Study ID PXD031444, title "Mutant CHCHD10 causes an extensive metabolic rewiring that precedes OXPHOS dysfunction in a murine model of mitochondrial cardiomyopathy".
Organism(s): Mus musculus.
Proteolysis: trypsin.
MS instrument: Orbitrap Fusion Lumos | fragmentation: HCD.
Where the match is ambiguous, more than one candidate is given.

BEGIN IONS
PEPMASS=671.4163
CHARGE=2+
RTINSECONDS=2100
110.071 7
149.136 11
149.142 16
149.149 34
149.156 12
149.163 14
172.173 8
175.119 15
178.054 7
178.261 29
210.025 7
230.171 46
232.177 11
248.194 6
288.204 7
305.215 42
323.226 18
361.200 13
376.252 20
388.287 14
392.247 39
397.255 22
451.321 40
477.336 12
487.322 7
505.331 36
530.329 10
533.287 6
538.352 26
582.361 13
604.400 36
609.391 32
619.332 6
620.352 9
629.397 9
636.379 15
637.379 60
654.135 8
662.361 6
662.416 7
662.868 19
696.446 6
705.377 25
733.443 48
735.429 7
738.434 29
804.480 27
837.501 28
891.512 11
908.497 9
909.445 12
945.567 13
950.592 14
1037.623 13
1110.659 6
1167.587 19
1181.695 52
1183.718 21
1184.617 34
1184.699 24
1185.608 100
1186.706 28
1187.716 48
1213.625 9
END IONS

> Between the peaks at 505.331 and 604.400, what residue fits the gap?
The observed gap, 99.069, agrees with the residue mass of valine (V), 99.068.

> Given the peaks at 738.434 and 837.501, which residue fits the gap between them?
For a gap of 99.067, the match is valine (V), with residue mass 99.068.

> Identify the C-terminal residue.
The residue is lysine (K).

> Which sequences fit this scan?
{"(tmtpro)-SIVEASK(tmtpro)": "confident, 99%"}

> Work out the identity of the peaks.
m/z 305.215: cleaved tag
m/z 392.247: b1
m/z 451.321: y1
m/z 477.336: a2
m/z 487.322: b2-H2O
m/z 505.331: b2
m/z 538.352: y2
m/z 604.400: b3
m/z 609.391: y3
m/z 662.416: p-H2O++
m/z 733.443: b4
m/z 738.434: y4
m/z 804.480: b5
m/z 837.501: y5
m/z 891.512: b6
m/z 950.592: y6